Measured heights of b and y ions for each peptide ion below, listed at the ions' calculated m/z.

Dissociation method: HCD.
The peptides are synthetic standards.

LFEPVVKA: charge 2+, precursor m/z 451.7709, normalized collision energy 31
(218.150 0.62) [y2]
(257.173 0.10) [y5++]
(261.160 0.68) [b2]
(317.218 0.46) [y3]
(390.202 0.08) [b3]
(416.287 0.08) [y4]
(513.340 1.00) [y5]
(642.382 0.32) [y6]
(789.451 0.31) [y7]

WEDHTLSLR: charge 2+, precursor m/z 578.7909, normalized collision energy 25
(175.119 0.18) [y1]
(288.203 0.07) [y2]
(316.129 0.37) [b2]
(363.716 0.26) [y6++]
(375.235 0.26) [y3]
(421.230 0.89) [y7++]
(431.156 0.11) [b3]
(485.751 0.38) [y8++]
(488.319 0.26) [y4]
(568.215 0.19) [b4]
(589.367 0.58) [y5]
(669.263 0.13) [b5]
(726.426 0.41) [y6]
(782.347 0.09) [b6]
(841.453 1.00) [y7]
(869.379 0.03) [b7]
(970.495 0.33) [y8]
(982.463 0.03) [b8]

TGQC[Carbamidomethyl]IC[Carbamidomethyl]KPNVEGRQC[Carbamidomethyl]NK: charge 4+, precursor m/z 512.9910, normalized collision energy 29
(131.081 0.08) [y2++]
(147.113 0.05) [y1]
(159.076 0.17) [b2]
(261.156 0.02) [y2]
(287.135 0.07) [b3]
(381.687 0.11) [y6++]
(401.196 0.05) [y10+++]
(421.186 0.01) [y3]
(443.895 0.05) [y11+++]
(446.209 0.03) [y7++]
(447.166 0.03) [b4]
(495.743 0.02) [y8++]
(497.238 0.37) [y12+++]
(534.933 0.26) [y13+++]
(552.764 0.04) [y9++]
(588.276 1.00) [y14+++]
(601.291 0.46) [y10++]
(630.963 0.17) [y15+++]
(644.295 0.18) [b11++]
(649.970 0.56) [y16+++]
(665.338 0.10) [y11++]
(672.805 0.02) [b12++]
(745.354 0.27) [y12++]
(762.368 0.03) [y6]
(801.896 0.08) [y13++]
(881.911 0.10) [y14++]
(891.410 0.02) [y7]
(1201.574 0.02) [y10]

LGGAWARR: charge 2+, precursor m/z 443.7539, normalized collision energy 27
(171.113 0.34) [b2]
(175.119 1.00) [y1]
(228.134 0.31) [b3]
(294.672 0.11) [y4++]
(299.171 0.15) [b4]
(358.701 0.29) [y6++]
(387.212 0.64) [y7++]
(402.257 0.12) [y3]
(485.251 0.08) [b5]
(588.336 0.27) [y4]
(659.374 0.09) [y5]
(712.389 0.50) [b7]
(716.395 0.14) [y6]
(773.417 0.20) [y7]

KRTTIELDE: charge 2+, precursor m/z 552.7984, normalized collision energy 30
(148.060 0.36) [y1]
(263.087 0.74) [y2]
(285.203 0.03) [b2]
(300.695 0.03) [b5++]
(365.216 0.21) [b6++]
(376.171 0.10) [y3]
(421.758 0.31) [b7++]
(479.272 1.00) [b8++]
(505.214 0.03) [y4]
(600.383 0.24) [b5]
(729.425 0.65) [b6]
(842.509 0.41) [b7]
(957.536 0.24) [b8]
(976.495 0.02) [y8]

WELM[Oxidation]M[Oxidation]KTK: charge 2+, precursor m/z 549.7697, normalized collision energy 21
(147.113 0.24) [y1]
(248.160 0.19) [y2]
(316.129 0.90) [b2]
(392.209 0.23) [y6++]
(429.213 0.09) [b3]
(456.730 0.17) [y7++]
(476.717 0.04) [b7++]
(523.291 0.09) [y4]
(576.249 0.06) [b4]
(670.326 0.24) [y5]
(783.410 1.00) [y6]
(851.379 0.11) [b6]
(912.453 0.22) [y7]
(952.427 0.20) [b7]

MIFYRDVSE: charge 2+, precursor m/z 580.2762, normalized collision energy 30
(148.060 0.09) [y1]
(235.092 0.14) [y2]
(245.132 0.24) [b2]
(392.200 0.03) [b3]
(458.214 0.01) [y7++]
(605.289 0.05) [y5]
(768.352 0.26) [y6]
(826.392 0.06) [b6]
(915.421 1.00) [y7]
(925.460 0.08) [b7]
(1012.492 0.04) [b8]
(1028.505 0.12) [y8]

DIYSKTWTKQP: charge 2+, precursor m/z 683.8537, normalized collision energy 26
(116.071 0.19) [y1]
(229.118 0.22) [b2]
(244.129 0.11) [y2]
(372.224 0.05) [y3]
(392.182 0.09) [b3]
(473.272 0.03) [y4]
(479.214 0.06) [b4]
(488.267 0.03) [y8++]
(562.293 0.02) [b9++]
(569.798 0.19) [y9++]
(607.309 0.04) [b5]
(626.322 1.00) [b10++]
(659.351 0.03) [y5]
(708.356 0.06) [b6]
(760.399 0.05) [y6]
(888.494 0.03) [y7]
(894.436 0.05) [b7]
(975.526 0.07) [y8]
(995.483 0.08) [b8]
(1123.578 0.33) [b9]
(1138.589 0.07) [y9]
(1251.637 0.08) [b10]

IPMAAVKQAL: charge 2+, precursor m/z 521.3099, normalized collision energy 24
(132.102 0.04) [y1]
(203.139 0.03) [y2]
(211.144 0.09) [b2]
(331.198 0.02) [y3]
(342.185 0.03) [b3]
(413.222 0.04) [b4]
(416.241 0.04) [y8++]
(455.763 0.10) [b9++]
(459.293 0.05) [y4]
(464.768 1.00) [y9++]
(484.259 0.04) [b5]
(558.361 0.04) [y5]
(583.327 0.05) [b6]
(629.398 0.07) [y6]
(700.435 0.11) [y7]
(711.422 0.03) [b7]
(831.476 0.14) [y8]
(839.481 0.02) [b8]
(910.518 0.03) [b9]
(928.528 0.07) [y9]

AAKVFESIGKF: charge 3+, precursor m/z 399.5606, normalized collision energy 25
(143.081 0.12) [b2]
(166.086 0.04) [y1]
(232.647 0.08) [y4++]
(271.176 0.03) [b3]
(276.163 0.06) [y5++]
(294.181 0.10) [y2]
(323.682 0.08) [b6++]
(351.203 0.63) [y3]
(370.245 0.09) [b4]
(464.287 0.22) [y4]
(517.313 0.22) [b5]
(527.800 0.12) [y9++]
(551.319 1.00) [y5]
(563.319 0.20) [y10++]
(646.356 0.13) [b6]
(680.361 0.17) [y6]
(733.388 0.18) [b7]
(827.430 0.10) [y7]

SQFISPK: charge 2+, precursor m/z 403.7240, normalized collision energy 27
(147.113 0.06) [y1]
(216.098 0.52) [b2]
(244.166 0.43) [y2]
(331.198 0.43) [y3]
(363.166 0.07) [b3]
(444.282 0.16) [y4]
(591.350 1.00) [y5]
(719.409 0.02) [y6]

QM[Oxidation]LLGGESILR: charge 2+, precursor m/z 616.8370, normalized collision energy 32
(175.119 0.11) [y1]
(276.101 0.14) [b2]
(288.203 0.04) [y2]
(389.185 0.05) [b3]
(401.287 0.01) [y3]
(488.319 0.09) [y4]
(617.362 0.23) [y5]
(674.383 0.15) [y6]
(731.405 1.00) [y7]
(844.489 0.44) [y8]
(957.573 0.37) [y9]
(1104.608 0.02) [y10]